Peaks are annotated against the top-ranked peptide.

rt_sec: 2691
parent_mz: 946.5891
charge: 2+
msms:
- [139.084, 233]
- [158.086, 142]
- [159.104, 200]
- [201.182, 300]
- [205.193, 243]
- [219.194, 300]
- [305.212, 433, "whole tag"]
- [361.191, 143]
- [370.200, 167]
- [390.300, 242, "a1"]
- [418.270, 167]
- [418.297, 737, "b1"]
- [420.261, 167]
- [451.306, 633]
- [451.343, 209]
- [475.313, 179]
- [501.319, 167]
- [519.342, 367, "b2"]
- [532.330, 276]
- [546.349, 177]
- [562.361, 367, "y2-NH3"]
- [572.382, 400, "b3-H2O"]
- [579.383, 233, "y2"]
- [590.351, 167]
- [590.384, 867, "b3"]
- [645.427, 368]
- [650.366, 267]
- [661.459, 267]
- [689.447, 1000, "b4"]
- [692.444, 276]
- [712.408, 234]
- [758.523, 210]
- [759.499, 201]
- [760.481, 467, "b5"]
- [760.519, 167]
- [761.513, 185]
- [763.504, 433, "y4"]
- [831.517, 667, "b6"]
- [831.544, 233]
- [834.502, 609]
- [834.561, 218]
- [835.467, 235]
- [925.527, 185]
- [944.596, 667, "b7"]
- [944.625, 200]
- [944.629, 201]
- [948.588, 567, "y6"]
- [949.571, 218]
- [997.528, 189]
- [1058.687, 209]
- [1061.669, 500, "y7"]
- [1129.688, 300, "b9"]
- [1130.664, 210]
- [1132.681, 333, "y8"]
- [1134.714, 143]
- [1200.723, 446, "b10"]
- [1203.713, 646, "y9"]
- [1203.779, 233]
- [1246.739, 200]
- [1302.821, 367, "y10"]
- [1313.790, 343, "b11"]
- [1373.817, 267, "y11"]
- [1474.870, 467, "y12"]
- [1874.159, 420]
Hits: {"(+304.21)-LTAVAAINAAIQK(+304.21)": "99%"}
Modified residues: an iTRAQ 8-plex tag on the N-terminus and an iTRAQ 8-plex tag on K13; Molecular formula: C71[13C]14H150N22[15N]2O23; Calculated mass: 1891.1716 Da; Matched intensity: 53%; Taxon: Felis catus; Measured neutral mass: 1891.164 Da; Order not shown by the fragments: N8-A9, Q12-K13

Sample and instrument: In terms of species, the sample is from Felis catus. Sample details: time: 7 days post-infection. Digested with trypsin. The spectra were recorded on TripleTOF 5600.